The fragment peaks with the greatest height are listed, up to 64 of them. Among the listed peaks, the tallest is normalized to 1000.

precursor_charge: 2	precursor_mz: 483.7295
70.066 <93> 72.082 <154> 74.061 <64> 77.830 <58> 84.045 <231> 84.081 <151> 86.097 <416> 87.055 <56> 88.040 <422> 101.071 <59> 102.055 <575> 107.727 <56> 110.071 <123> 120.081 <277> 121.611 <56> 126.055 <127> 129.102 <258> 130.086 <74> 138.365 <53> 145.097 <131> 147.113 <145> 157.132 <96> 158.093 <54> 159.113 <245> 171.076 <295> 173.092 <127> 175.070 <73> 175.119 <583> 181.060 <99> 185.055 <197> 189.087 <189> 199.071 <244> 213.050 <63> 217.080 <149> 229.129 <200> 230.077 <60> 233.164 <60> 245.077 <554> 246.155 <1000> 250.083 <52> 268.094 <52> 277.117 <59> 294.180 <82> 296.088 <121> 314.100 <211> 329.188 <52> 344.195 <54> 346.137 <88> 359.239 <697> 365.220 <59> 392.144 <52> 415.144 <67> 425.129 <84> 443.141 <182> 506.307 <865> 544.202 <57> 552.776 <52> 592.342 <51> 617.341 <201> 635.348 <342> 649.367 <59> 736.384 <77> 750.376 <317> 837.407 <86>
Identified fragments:
246.155 → y2+
506.307 → y4+
359.239 → y3+
175.119 → y1+
102.055 → a1+
245.077 → internal DE
88.040 → imm. D
86.097 → imm. L/I
635.348 → y5+
750.376 → y6+
120.081 → imm. F
199.071 → b2-H2O+
84.045 → imm. E-H2O
314.100 → b3-H2O+
617.341 → y5-H2O+
229.129 → y2-NH3+
189.087 → a2+
443.141 → b4-H2O+
217.080 → b2+
837.407 → y7+
277.117 → internal EF
158.093 → y1-NH3+
392.144 → internal DEF
Interpretation: ESDEFIAR
Match confidence: 0.99
Elemental formula: C41H63N11O16
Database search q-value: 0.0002
Precursor neutral mass: 965.444 Da
Order not fixed by the main ion series: none

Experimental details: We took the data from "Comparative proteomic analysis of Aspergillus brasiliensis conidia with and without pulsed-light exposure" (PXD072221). Sampled organism(s): Aspergillus brasiliensis CBS 101740. Conditions of this sample: strain: CBS 101740; material: conidia; treatment: pulsed light; dose: 1.24 J/cm2. The proteins underwent trypsin digestion. The mass spectrometer used for acquisition was Q Exactive HF.